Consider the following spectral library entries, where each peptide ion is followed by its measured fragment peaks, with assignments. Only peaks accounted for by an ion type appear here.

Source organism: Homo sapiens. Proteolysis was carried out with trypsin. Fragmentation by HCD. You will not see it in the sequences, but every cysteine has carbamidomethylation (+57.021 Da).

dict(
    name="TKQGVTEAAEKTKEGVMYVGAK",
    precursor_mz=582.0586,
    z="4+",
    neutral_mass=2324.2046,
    ions=[(102.055, 71, "immonium E"), (129.102, 999, "y1-H2O+"), (130.086, 66, "y1-NH3+"), (136.076, 77, "immonium Y"), (147.113, 108, "y1+"), (212.139, 81, "b2-H2O+"), (230.150, 230, "b2+"), (275.171, 114, "y3+"), (285.155, 75, "internal-QGV"), (358.207, 80, "b3+"), (537.308, 113, "y5+"), (604.643, 69, "y17+++"), (655.860, 72, "y12++"), (656.675, 69, "y19+++"), (668.343, 144, "y6+"), (720.384, 79, "y13++"), (742.385, 171, "b14-H2O++"), (755.901, 136, "y14++"), (791.420, 189, "y15++"), (824.432, 97, "y8+"), (855.942, 74, "y16++"), (856.439, 106, "y16++ iso1"), (906.464, 130, "y17++"), (953.476, 94, "y9+")]
)
How sure: firm, 99%

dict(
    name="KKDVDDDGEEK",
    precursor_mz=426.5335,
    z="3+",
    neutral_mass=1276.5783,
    ions=[(102.056, 402, "immonium E"), (129.103, 999, "b2++"), (130.087, 489, "y1-NH3+"), (147.113, 752, "y1+"), (159.077, 74, "internal-GE-CO"), (187.072, 124, "internal-GE"), (203.067, 68, "internal-DD-CO"), (231.061, 142, "internal-DD"), (240.171, 67, "b2-NH3+"), (258.145, 475, "y2-H2O+"), (276.156, 502, "y2+"), (355.199, 66, "b3-NH3+"), (372.228, 69, "b3+"), (387.189, 141, "y3-H2O+"), (454.267, 55, "b4-NH3+"), (462.221, 821, "y4+"), (471.294, 58, "b4+"), (569.293, 177, "b5-NH3+"), (577.250, 621, "y5+"), (586.320, 78, "b5+"), (674.263, 140, "y6-H2O+"), (692.273, 338, "y6+"), (807.298, 77, "y7+")]
)
How sure: firm, 99%

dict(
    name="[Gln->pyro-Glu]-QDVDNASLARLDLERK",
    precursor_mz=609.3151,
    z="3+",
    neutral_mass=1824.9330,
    ions=[(129.102, 755, "y1-H2O+"), (147.113, 134, "y1+"), (187.107, 115, "internal-DV-CO"), (215.102, 135, "internal-DV"), (227.066, 154, "b2+"), (230.077, 165, "internal-DN"), (298.139, 358, "a3+"), (303.213, 129, "y2+"), (326.134, 220, "b3+"), (465.279, 116, "y7++"), (500.798, 246, "y8++"), (545.340, 249, "y4+"), (557.340, 252, "y9++"), (600.856, 999, "y10++"), (626.241, 202, "b6+"), (636.374, 806, "y11++"), (684.883, 250, "y12-NH3++"), (693.396, 632, "y12++"), (741.902, 113, "y13-H2O++"), (742.396, 484, "y13-NH3++"), (750.909, 695, "y13++")]
)
How sure: firm, 99%